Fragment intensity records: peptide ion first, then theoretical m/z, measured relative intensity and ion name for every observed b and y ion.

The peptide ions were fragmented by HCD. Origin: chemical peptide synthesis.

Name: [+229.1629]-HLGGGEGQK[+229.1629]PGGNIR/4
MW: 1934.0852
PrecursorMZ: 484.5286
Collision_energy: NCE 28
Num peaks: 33
175.119 4 y1
184.118 6 b1^2
240.660 10 b2^2
269.171 29 b3^2
297.682 18 b4^2
307.174 56 y6^2
324.205 3 y7^3
326.192 28 b5^2
367.229 80 b1
390.714 51 b6^2
419.224 21 b7^2
441.591 98 b9^3
459.267 3 y4
483.254 22 b8^2
485.803 52 y7^2
485.934 2 y13^3
516.289 16 y5
523.628 4 y14^3
537.335 10 b3
549.833 16 y8^2
578.343 69 y9^2
594.356 8 b4
613.342 100 y6
642.865 11 y10^2
651.378 11 b5
661.883 25 b9^2
671.375 12 y11^2
699.886 29 y12^2
728.397 33 y13^2
780.420 7 b6
784.939 1 y14^2
837.442 4 b7
965.500 1 b8

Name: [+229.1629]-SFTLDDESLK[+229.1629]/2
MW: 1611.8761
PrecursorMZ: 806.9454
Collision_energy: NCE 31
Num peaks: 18
317.202 35 b1
376.276 65 y1
464.271 31 b2
489.360 18 y2
565.318 38 b3
576.392 43 y3
678.402 30 b4
705.434 87 y4
793.429 100 b5
820.461 89 y5
908.456 89 b6
935.488 41 y6
1037.499 29 b7
1048.572 26 y7
1124.531 20 b8
1149.620 32 y8
1237.615 21 b9
1296.688 31 y9

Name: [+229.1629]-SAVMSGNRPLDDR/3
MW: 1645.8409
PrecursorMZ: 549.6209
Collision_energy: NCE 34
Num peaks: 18
175.119 28 y1
290.146 71 y2
308.158 2 y5^2
317.202 2 b1
388.239 4 b2
405.173 2 y3
487.308 11 b3
516.777 13 b8^2
518.257 1 y4
615.310 12 y5
618.348 7 b4
621.845 2 b10^2
665.830 2 y12^2
679.358 100 b11^2
705.380 2 b5
736.872 25 b12^2
762.402 2 b6
876.445 1 b7

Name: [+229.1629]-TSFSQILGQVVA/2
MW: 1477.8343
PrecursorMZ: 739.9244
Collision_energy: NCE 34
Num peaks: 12
189.123 9 y2
288.192 2 y3
331.218 2 b1
418.250 4 b2
565.318 10 b3
652.350 7 b4
780.409 100 b5
893.493 85 b6
1006.577 24 b7
1063.599 15 b8
1191.657 16 b9
1290.725 3 b10

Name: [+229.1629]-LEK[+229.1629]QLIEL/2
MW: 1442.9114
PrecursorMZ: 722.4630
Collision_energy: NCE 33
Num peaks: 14
261.145 1 y2
343.254 7 b1
374.229 1 y3
472.297 8 b2
479.310 23 b4^2
535.852 78 b5^2
592.394 100 b6^2
656.916 94 b7^2
829.555 2 b3
957.613 2 b4
972.629 4 y6
1070.697 2 b5
1101.672 4 y7
1183.781 1 b6

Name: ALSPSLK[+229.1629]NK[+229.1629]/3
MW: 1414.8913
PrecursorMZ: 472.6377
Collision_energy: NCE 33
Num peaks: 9
185.128 22 b2
272.160 9 b3
376.276 29 y1
424.292 36 y3^2
480.834 27 y4^2
490.319 22 y2
524.350 57 y5^2
572.876 100 y6^2
616.392 83 y7^2

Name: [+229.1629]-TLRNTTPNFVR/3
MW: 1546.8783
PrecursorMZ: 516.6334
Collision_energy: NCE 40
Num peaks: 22
175.119 100 y1
274.187 6 y2
300.705 17 b3^2
316.679 8 y5^2
331.218 15 b1
357.727 5 b4^2
408.250 6 b5^2
421.256 12 y3
444.302 20 b2
458.774 24 b6^2
507.301 4 b7^2
535.299 16 y4
564.322 77 b8^2
600.403 3 b3
609.341 3 y10^2
632.352 67 y5
637.856 16 b9^2
687.391 8 b10^2
733.399 11 y6
834.447 6 y7
948.490 7 y8
1127.637 5 b8

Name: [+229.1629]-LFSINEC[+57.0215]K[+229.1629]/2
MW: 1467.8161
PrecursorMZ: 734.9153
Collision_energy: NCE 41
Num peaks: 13
343.254 100 b1
376.276 68 y1
490.323 47 b2
536.306 38 y2
577.355 63 b3
665.349 16 y3
690.439 17 b4
779.392 34 y4
804.482 16 b5
892.476 8 y5
933.524 9 b6
979.508 22 y6
1126.576 13 y7

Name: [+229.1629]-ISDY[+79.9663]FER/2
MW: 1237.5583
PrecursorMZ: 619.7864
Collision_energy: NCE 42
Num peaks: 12
175.119 100 y1
304.162 9 y2
343.254 29 b1
430.286 11 b2
451.230 9 y3
545.313 93 b3
694.260 36 y4
788.343 28 b4
809.287 4 y5
896.319 18 y6
935.411 7 b5
1064.454 11 b6